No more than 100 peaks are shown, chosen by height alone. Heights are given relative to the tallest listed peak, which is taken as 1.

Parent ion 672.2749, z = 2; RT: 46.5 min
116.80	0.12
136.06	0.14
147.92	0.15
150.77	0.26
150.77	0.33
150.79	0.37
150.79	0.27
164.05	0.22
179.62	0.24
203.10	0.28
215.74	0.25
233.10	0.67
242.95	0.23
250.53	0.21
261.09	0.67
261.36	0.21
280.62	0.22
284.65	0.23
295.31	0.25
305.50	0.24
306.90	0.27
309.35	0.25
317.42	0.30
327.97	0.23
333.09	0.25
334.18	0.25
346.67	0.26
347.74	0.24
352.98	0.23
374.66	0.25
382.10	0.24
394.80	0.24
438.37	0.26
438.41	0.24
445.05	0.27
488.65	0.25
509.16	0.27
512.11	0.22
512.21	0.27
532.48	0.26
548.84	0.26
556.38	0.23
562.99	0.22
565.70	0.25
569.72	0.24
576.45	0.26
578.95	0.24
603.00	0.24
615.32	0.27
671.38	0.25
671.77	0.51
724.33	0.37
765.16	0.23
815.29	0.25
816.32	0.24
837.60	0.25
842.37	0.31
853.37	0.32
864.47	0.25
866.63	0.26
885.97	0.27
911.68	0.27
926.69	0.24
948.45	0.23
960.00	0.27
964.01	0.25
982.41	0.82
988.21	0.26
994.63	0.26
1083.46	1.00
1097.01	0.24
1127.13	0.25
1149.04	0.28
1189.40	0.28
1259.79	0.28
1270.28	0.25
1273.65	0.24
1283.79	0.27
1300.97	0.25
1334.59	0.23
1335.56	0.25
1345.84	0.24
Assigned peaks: a2 233.10, b2 261.09, y6 724.33, y7 853.37, y8 982.41, y9 1083.46
Leading candidate: METEEDFDATR (confidence 0.90)
PTMs: none; Formula: C54H82N14O24S; Matched intensity: 17%; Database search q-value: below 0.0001; Species: Chlamydomonas reinhardtii; Neutral mass: 1342.535 Da; Stretches of unproven order: M1-E2, D6-R11

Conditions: Sample species: Chlamydomonas reinhardtii. Sample details: material: soluble secretome of mating gametes; extract: SDS-PAGE gel slice, tryptic digest. Cleaved with trypsin. Run on Orbitrap Fusion.